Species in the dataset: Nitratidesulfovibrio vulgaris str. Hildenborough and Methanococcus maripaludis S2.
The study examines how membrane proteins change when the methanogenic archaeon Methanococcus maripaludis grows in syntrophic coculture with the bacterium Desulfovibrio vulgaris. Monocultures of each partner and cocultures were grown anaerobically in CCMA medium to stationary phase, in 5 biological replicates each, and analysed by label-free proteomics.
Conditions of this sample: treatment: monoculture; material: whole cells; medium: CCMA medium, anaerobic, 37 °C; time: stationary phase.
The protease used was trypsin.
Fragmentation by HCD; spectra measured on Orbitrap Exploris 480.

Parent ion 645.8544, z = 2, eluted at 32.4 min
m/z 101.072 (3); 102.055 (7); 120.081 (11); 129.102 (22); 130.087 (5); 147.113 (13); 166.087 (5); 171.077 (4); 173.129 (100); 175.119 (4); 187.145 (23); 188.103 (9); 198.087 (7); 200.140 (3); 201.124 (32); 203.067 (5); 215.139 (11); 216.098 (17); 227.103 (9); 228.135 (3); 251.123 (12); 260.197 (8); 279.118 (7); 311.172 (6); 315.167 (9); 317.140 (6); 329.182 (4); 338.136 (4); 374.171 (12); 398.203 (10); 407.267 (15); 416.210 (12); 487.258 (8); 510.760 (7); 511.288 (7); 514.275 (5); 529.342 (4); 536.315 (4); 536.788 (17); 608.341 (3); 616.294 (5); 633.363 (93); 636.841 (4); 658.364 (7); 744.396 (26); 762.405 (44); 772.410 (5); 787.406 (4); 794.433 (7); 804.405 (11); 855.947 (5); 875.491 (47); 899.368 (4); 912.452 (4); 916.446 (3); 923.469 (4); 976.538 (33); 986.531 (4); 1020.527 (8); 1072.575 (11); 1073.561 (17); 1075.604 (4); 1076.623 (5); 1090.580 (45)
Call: SLNTLEPEFLK
Posterior probability: 99%
Mods: none
Elemental formula: C59H95N13O19
Explained intensity: 81%
Backbone bonds with an ion: 9 of 10
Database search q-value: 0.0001
Protein match: Type 2 DNA topoisomerase 6 subunit B (top6B, Q6LYK2)
Protein positions: 478-488
Species: Methanococcus maripaludis
Precursor neutral mass: 1289.694 Da
Peak labels:
ion	m/z
a2	173.129
y5	633.363
y7	875.491
y9	1090.580
y6	762.405
y8	976.538
b2	201.124
y6-H2O	744.396
internal TL-CO	187.145
y1-H2O	129.102
y9-H2O^2	536.788
y9-NH3	1073.561
internal NT	216.098
y3	407.267
y1	147.113
internal PEF	374.171
y9-H2O	1072.575
internal TL	215.139
imm. F	120.081
b4-H2O	398.203
b3	315.167
internal NT-CO	188.103
internal EP	227.103
internal PEFL	487.258
y2	260.197
internal NT-H2O	198.087
b5-H2O	511.288
imm. E	102.055
internal LNT-H2O	311.172
y1-NH3	130.087
internal LNT	329.182
parent-H2O^2	636.841
y4	536.315
internal LN	228.135
internal LN-CO	200.140
Probably co-isolated: LKEMGVEEPEWTNFVK [z=3] - y5 608.341, b6 658.364, b7 787.406, b8 916.446, y7 923.469